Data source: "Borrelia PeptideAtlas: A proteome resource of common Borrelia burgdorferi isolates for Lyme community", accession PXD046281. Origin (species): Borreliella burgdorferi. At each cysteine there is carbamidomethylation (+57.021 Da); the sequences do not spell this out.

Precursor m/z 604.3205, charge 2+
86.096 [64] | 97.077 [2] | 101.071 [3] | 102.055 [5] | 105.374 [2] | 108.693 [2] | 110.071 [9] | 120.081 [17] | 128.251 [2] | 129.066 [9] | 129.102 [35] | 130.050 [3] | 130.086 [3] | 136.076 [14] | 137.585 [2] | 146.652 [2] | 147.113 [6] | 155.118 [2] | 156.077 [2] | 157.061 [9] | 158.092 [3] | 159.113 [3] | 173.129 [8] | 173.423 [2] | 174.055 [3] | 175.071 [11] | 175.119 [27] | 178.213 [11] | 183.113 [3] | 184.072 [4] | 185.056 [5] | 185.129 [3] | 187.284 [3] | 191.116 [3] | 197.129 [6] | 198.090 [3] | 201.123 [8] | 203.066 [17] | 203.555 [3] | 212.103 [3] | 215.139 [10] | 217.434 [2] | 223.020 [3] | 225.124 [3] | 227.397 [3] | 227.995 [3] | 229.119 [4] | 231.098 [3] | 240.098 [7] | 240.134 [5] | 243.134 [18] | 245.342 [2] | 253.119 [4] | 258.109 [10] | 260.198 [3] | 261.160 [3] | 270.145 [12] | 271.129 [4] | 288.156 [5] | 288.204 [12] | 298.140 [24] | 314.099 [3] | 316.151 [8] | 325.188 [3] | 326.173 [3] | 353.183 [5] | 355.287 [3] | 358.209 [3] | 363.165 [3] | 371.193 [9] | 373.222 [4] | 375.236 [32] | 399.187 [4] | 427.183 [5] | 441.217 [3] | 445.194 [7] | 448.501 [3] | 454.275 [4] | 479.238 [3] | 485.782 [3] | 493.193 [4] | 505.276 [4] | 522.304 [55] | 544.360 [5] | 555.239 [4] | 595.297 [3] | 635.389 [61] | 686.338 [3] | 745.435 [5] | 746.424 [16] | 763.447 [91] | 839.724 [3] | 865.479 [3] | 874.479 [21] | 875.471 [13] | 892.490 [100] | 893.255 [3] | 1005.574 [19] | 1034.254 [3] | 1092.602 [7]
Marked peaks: 175.119 (y1), 288.204 (y2), 375.236 (y3), 522.304 (y4), 635.389 (y5), 763.447 (y6), 892.490 (y7), 1005.574 (y8), 1092.602 (y9), 203.066 (b2), 316.151 (b3), 445.194 (b4), 686.338 (b6), 158.092 (y1-NH3), 358.209 (y3-NH3), 505.276 (y4-NH3), 745.435 (y6-H2O), 746.424 (y6-NH3), 373.222 (y6-H2O++), 874.479 (y7-H2O), 875.471 (y7-NH3), 185.056 (b2-H2O), 298.140 (b3-H2O), 427.183 (b4-H2O), 555.239 (b5-H2O), 175.071 (a2), 288.156 (a3), 173.129 (internal-SL-CO), 183.113 (internal-SL-H2O), 201.123 (internal-SL), 215.139 (internal-LE-CO), 225.124 (internal-LE-H2O), 240.098 (internal-EQ-H2O), 243.134 (internal-LE), 258.109 (internal-EQ), 261.160 (internal-LF), 353.183 (internal-LEQ-H2O), 371.193 (internal-LEQ), 86.096 (imm L/I), 101.071 (imm Q), 102.055 (imm E), 120.081 (imm F)
Leading candidate: N[+0.9840]SLEQLFSIR
Posterior probability: 99%
PTMs: deamidation on N1
Elemental formula: C53H86N14O18
Calculated monoisotopic mass: 1206.6245 Da
Error: +1.7 ppm
Share of listed intensity explained: 74%
Measured neutral mass: 1206.626 Da